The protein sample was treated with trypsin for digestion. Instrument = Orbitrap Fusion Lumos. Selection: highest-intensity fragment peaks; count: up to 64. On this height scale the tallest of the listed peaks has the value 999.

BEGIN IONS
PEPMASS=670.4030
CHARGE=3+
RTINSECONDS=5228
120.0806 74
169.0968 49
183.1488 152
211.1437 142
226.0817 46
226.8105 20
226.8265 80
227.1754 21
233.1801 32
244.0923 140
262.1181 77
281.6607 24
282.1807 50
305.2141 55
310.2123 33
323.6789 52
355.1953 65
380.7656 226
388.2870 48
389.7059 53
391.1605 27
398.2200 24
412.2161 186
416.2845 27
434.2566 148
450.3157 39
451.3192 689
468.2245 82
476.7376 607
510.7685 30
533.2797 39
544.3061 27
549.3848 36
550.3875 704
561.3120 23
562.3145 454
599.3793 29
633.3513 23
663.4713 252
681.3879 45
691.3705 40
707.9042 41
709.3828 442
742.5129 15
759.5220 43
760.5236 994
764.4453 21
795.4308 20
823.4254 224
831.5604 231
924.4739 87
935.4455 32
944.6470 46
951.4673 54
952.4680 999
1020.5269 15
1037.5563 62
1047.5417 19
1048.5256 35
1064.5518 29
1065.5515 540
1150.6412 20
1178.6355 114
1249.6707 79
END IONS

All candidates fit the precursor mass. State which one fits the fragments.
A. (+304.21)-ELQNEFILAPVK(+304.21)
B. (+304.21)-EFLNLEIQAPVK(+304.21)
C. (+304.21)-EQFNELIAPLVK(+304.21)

Candidate C, (+304.21)-EQFNELIAPLVK(+304.21).

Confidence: 0.99
What each peak is: b5 = 952.47, y4 = 760.52, y2 = 550.39, y1 = 451.32, b6 = 1065.55, b2 = 562.31, b3 = 709.38, y3 = 663.47, y5 = 831.56, y4++ = 380.77, b4 = 823.43, int(PL-CO) = 183.15, b1 = 434.26, int(PL) = 211.14, int(NE) = 244.09, b7 = 1178.64, a5 = 924.47, b8 = 1249.67, int(FN) = 262.12, imm(F) = 120.08, a6 = 1037.56, whole tag = 305.21, int(IAP) = 282.18, int(AP) = 169.10, y6 = 944.65, int(NE-H2O) = 226.08, a3 = 681.39, b3-H2O = 691.37, b6-NH3 = 1048.53, int(PLV) = 310.21, b5-NH3 = 935.45, int(FNE) = 391.16, b2-H2O = 544.31, y5++ = 416.28, int(LI) = 227.18, a4 = 795.43, a7 = 1150.64, b6-H2O = 1047.54, y4-H2O = 742.51